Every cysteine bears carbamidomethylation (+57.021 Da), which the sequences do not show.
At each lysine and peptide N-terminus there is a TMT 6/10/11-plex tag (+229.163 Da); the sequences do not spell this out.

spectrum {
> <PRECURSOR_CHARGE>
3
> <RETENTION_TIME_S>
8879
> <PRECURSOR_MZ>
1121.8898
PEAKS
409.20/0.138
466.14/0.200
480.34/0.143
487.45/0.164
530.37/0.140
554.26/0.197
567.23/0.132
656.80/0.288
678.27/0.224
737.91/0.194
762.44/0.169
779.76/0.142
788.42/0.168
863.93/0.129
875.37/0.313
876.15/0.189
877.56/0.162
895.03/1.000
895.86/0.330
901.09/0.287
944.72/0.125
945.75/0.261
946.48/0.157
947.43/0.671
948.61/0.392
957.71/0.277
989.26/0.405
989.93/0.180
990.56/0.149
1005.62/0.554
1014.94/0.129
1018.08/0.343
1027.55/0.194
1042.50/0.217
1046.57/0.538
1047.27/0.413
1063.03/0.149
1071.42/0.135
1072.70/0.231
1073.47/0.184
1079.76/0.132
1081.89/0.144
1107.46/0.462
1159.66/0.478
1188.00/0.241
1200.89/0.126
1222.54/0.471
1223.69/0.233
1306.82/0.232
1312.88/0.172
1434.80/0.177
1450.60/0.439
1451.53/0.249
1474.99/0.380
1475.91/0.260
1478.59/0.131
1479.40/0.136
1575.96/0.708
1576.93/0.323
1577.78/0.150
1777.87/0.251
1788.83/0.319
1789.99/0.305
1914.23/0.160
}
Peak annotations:
409.20	y3
480.34	y4
554.26	y10 2+
678.27	y6
737.91	b12 2+
762.44	b5
788.42	b13 2+
875.37	b6
895.03	y17 2+
901.09	b16 2+
945.75	y18 2+
947.43	y9
948.61	y9 13C
957.71	b17 2+
1014.94	b18 2+
1018.08	y19-H2O 2+
1046.57	b8
1071.42	b19 2+
1107.46	y10
1159.66	y22 2+
1188.00	y23 2+
1222.54	y11
1450.60	y13
1451.53	y13 13C
1478.59	b27 2+
1575.96	b13
1576.93	b13 13C
1788.83	y17
1789.99	y17 13C
Suggested sequence: SGIQFLNGPPAYTPAGIDIDCPDGPTAFSR
Match probability: 90%
Chemical formula: C147[13C]4H228N37[15N]O47S
Theoretical neutral mass: 3362.6444 Da
Precursor mass error: +0.9 ppm
Share of listed intensity explained: 57%
Cleavages seen: 15 of 29
From protein: Eukaryotic translation initiation factor 2A (PAPYR_1097, A0ABQ8UXZ4)
Residues: 12-41
Precursor neutral mass: 3362.648 Da

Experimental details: The sample is from Paratrimastix pyriformis. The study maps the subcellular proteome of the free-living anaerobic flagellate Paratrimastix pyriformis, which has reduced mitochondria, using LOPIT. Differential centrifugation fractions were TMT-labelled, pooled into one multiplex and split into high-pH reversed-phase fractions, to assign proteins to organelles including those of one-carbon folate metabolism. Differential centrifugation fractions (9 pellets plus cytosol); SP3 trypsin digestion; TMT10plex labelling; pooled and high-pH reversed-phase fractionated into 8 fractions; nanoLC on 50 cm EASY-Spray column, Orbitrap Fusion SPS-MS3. Experimental condition: material: cells; tmt channels: differential centrifugation subcellular fractions (LOPIT). Protease: trypsin. The peptide ions were fragmented by CID; the mass spectrometer was Orbitrap Fusion. MS2 resolution: low (0.5 m/z tolerance).